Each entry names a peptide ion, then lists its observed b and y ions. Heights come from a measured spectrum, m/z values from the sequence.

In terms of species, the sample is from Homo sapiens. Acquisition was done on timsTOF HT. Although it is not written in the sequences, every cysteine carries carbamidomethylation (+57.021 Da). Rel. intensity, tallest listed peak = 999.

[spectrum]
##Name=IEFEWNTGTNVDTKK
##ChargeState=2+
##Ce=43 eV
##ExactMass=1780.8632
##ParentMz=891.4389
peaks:
- (243.1339 880) [b2+]
- (275.2078 321) [y2+]
- (376.2554 714) [y3+]
- (491.2824 892) [y4+]
- (590.3508 392) [y5+]
- (704.3937 571) [y6+]
- (805.4414 690) [y7+]
- (862.4629 678) [y8+]
- (920.4149 440) [b7+]
- (963.5106 464) [y9+]
- (1077.5535 725) [y10+]
- (1263.6328 999) [y11+]
- (1392.6754 464) [y12+]

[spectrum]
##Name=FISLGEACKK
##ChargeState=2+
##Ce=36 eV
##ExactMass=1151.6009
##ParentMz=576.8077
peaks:
- (261.1598 76) [b2+]
- (275.2078 49) [y2+]
- (348.1918 160) [b3+]
- (435.2384 98) [y3+]
- (461.2758 35) [b4+]
- (506.2755 153) [y4+]
- (518.2973 58) [b5+]
- (635.3181 64) [y5+]
- (647.3399 35) [b6+]
- (692.3396 508) [y6+]
- (805.4236 242) [y7+]
- (878.4077 27) [b8+]
- (892.4557 999) [y8+]
- (1005.5397 94) [y9+]

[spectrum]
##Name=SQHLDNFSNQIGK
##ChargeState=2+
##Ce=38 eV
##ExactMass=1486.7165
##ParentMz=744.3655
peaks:
- (317.2183 615) [y3+]
- (353.1568 507) [b3+]
- (581.2678 561) [b5+]
- (646.3519 584) [y6+]
- (695.3107 277) [b6+]
- (793.4203 246) [y7+]
- (842.3792 300) [b7+]
- (907.4632 676) [y8+]
- (929.4112 807) [b8+]
- (1022.4902 423) [y9+]
- (1043.4541 353) [b9+]
- (1135.5742 999) [y10+]
- (1171.5127 292) [b10+]

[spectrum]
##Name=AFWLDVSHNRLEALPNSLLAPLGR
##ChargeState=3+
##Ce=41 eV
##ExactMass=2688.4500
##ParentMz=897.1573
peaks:
- (405.1921 467) [b3+]
- (442.2773 373) [y4+]
- (513.3143 448) [y5+]
- (626.3984 252) [y6+]
- (734.8702 392) [b12++]
- (819.4036 840) [b7+]
- (826.9308 999) [b14++]
- (979.5502 411) [y18++]
- (1086.5978 430) [y20++]
- (1143.1399 999) [y21++]
- (1226.6066 290) [b10+]
- (1236.1796 448) [y22++]

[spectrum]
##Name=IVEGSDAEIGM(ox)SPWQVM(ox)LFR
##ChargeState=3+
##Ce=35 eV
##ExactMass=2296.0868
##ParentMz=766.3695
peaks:
- (322.1874 423) [y2+]
- (341.1913 912) [y5++]
- (342.2024 576) [b3+]
- (399.2238 673) [b4+]
- (486.2558 402) [b5+]
- (546.7866 727) [y8++]
- (582.3068 456) [y4+]
- (590.3026 988) [y9++]
- (672.3199 999) [b7+]
- (681.3752 423) [y5+]
- (692.3311 695) [y11++]
- (801.3625 652) [b8+]
- (809.4338 662) [y6+]
- (848.9129 706) [y14++]
- (914.4465 445) [b9+]
- (971.4680 391) [b10+]
- (995.5131 999) [y7+]
- (1092.5087 543) [y19++]
- (1092.5659 565) [y8+]
- (1118.5034 478) [b11+]
- (1179.5979 478) [y9+]
- (1205.5354 413) [b12+]

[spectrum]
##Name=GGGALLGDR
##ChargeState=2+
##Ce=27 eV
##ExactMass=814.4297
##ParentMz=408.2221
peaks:
- (243.1088 314) [b4+]
- (347.1674 579) [y3+]
- (356.1928 174) [b5+]
- (460.2514 999) [y4+]
- (573.3355 363) [y5+]
- (644.3726 102) [y6+]
- (701.3940 114) [y7+]
- (758.4155 125) [y8+]

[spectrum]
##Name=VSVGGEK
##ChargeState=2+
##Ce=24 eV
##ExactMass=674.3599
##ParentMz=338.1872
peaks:
- (276.1554 65) [y2+]
- (286.1761 41) [b3+]
- (333.1768 166) [y3+]
- (390.1983 288) [y4+]
- (489.2668 256) [y5+]
- (576.2988 999) [y6+]

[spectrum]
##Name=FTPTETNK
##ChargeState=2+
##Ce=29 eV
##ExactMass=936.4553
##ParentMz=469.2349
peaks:
- (249.1234 435) [b2+]
- (362.2034 424) [y3+]
- (491.2460 677) [y4+]
- (592.2937 693) [y5+]
- (689.3464 999) [y6+]
- (790.3941 322) [y7+]

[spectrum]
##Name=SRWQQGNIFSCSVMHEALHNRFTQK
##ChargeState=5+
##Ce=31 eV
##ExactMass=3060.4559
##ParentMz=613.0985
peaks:
- (244.1404 585) [b2+]
- (372.1828 300) [b6++]
- (485.7463 999) [b8++]
- (558.2783 658) [b4+]
- (559.2805 406) [b9++]
- (690.8602 455) [y11++]
- (726.3279 357) [b12++]
- (743.3583 317) [b6+]
- (756.3804 812) [y12++]
- (793.4315 284) [y6+]
- (805.9146 593) [y13++]
- (841.3823 333) [b14++]
- (849.4307 577) [y14++]
- (857.4012 406) [b7+]
- (972.9620 544) [y16++]